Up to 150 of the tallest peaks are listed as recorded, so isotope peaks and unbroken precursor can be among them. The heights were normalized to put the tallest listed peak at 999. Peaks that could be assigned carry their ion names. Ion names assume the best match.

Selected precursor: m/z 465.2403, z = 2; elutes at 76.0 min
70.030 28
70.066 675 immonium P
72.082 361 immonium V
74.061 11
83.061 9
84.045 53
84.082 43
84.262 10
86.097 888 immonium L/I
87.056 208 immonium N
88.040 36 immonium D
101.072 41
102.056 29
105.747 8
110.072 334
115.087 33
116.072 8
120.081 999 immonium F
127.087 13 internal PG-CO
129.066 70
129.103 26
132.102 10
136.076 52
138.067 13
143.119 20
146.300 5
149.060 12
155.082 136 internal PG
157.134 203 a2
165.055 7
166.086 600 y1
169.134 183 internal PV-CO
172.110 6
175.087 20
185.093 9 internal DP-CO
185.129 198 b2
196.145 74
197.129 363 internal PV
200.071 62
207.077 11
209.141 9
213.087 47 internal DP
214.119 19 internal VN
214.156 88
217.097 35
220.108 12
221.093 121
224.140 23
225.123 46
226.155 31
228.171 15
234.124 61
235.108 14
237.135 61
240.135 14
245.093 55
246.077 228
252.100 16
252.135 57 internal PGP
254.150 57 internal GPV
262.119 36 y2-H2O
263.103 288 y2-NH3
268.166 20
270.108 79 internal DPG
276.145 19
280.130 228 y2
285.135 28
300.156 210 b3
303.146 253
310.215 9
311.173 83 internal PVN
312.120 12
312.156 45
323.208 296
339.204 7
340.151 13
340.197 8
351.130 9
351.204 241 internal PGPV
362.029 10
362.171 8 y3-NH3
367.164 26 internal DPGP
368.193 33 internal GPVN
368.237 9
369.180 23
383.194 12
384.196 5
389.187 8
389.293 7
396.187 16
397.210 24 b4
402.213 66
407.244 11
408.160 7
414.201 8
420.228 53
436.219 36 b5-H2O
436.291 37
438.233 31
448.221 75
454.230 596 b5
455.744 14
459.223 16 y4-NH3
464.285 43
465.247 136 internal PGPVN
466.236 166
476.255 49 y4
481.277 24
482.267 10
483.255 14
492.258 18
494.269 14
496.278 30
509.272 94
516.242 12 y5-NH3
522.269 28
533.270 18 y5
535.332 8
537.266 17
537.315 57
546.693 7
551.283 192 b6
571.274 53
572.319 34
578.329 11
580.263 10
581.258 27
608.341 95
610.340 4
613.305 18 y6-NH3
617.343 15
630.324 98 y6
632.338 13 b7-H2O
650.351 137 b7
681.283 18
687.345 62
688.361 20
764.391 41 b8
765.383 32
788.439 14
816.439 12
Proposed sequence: LADPGPVNF
Confidence: very strong
Calculated mass: 928.4654 Da
Explained intensity: 66%
Bonds covered: 7 of 8
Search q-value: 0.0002
Protein match: Protein YIPF6 (YIPF6, Q96EC8)
Location: 173-181
Precursor neutral mass: 928.466 Da
Order taken from the database: L1-A2

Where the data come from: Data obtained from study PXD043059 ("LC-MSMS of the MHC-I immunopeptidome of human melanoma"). Species: Homo sapiens. The sample: extract: MHC class I immunoprecipitated peptides. Enzyme: none (no digestion step). The data come from orbitrap.